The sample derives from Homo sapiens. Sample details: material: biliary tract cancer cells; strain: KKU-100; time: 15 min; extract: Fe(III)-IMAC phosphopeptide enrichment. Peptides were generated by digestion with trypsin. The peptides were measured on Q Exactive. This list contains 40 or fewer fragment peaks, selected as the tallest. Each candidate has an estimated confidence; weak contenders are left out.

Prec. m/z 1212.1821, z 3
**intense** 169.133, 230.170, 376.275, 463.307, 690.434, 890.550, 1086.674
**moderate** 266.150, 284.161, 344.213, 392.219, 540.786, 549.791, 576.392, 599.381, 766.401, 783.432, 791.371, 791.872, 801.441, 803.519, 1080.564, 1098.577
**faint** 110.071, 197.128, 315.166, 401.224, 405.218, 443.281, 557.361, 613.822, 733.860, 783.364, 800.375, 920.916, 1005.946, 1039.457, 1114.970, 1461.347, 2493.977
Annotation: -
Possible identities: unknown
Precursor neutral mass: 3633.524 Da